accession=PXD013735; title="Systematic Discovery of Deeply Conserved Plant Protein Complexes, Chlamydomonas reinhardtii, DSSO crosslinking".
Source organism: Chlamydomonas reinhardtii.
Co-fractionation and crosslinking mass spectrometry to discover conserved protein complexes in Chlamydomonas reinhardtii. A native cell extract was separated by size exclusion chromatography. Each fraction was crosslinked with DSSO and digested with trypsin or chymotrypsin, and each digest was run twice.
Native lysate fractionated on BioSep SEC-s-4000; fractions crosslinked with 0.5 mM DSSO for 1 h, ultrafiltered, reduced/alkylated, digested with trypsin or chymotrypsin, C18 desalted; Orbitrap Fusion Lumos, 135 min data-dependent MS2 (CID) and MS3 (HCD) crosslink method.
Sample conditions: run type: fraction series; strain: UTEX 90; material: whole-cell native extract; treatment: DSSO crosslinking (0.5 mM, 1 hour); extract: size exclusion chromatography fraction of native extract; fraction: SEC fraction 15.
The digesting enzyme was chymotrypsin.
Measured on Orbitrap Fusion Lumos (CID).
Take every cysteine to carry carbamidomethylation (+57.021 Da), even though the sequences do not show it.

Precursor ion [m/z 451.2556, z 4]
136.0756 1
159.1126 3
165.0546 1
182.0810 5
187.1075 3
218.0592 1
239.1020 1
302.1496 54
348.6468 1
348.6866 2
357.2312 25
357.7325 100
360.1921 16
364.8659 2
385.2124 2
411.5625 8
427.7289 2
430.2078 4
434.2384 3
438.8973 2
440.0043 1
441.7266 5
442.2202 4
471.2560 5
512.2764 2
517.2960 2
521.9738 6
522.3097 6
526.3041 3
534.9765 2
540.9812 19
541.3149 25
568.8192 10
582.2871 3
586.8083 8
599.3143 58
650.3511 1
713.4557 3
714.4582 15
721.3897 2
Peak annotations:
136.0756,Y immonium
182.0810,y1
239.1020,y2
385.2124,b6^2
517.2960,y10^2
521.9738,b14^3
522.3097,b14^3 iso1
540.9812,b15^3
541.3149,b9^2
721.3897,y7
Matches:
#1 RLLEEQGRVVRGGLGY	90%
Mods: none
Formula: C78H132N26O23
Bonds covered: 4 of 15
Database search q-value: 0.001
Protein: HTH three-helical bundle domain-containing protein (CHLRE_06g296900v5, A0A2K3DQM7)
Position in protein: 975-990
Taxon: Chlamydomonas reinhardtii
Neutral mass: 1800.993 Da
Residues the ladder does not order: R1-Q6, G7-V9, V10-L14